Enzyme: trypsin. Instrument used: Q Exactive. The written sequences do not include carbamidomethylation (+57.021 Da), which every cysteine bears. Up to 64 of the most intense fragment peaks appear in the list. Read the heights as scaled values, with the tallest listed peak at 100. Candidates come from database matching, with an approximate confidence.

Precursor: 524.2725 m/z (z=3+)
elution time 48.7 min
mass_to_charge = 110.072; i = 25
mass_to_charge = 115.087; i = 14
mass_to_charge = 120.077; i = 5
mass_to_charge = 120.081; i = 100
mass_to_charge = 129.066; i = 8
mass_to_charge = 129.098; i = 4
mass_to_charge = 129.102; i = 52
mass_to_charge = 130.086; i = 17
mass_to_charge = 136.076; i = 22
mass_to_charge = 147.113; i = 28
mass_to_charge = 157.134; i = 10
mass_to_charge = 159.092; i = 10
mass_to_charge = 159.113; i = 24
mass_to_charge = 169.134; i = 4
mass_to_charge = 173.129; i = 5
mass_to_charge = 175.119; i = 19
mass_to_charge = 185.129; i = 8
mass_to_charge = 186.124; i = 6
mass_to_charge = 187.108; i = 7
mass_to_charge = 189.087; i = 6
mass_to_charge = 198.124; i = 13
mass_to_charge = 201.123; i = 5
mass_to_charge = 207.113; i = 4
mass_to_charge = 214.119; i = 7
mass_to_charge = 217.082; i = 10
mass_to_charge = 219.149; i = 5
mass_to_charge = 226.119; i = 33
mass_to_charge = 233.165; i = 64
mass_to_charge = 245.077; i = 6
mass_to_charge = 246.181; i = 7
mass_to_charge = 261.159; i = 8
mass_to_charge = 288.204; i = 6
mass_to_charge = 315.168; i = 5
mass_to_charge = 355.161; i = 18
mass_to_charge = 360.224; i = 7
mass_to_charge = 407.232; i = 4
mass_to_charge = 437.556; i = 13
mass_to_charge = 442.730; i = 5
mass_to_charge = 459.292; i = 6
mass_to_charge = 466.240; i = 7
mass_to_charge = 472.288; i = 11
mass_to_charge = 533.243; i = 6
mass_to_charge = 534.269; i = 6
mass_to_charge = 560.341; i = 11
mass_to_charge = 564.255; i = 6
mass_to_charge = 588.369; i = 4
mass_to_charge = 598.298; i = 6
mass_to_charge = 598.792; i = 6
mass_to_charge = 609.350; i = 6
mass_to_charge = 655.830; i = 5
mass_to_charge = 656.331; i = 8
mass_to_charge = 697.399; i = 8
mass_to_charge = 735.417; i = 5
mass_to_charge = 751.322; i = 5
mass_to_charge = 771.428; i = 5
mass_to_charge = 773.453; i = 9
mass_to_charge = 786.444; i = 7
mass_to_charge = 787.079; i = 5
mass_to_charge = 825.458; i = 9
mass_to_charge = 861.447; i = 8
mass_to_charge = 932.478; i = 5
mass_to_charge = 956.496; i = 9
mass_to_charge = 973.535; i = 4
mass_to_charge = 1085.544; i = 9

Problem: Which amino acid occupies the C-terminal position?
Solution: It is lysine (K).

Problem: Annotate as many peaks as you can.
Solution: 110.072 imm H, 120.081 imm F, 129.066 internal-GA, 129.102 y(1)-H2O, 130.086 y(1)-NH3, 147.113 y(1), 173.129 internal-TV-CO, 186.124 internal-VN-CO, 198.124 internal-PQ-CO, 201.123 internal-TV, 214.119 internal-VN, 226.119 internal-PQ, 233.165 a(2), 246.181 y(2), 261.159 b(2), 315.168 internal-TVN, 355.161 internal-PQE, 360.224 y(3), 437.556 y(12)^3+, 459.292 y(4), 534.269 y(10)-H2O^2+, 560.341 y(5), 598.792 y(11)-NH3^2+, 655.830 y(12)^2+, 656.331 y(12)^2+ iso1, 697.399 y(6), 825.458 y(8), 956.496 y(9), 1085.544 y(10)

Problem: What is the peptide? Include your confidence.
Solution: FIPQEMGAHTVNVK
How sure: 99%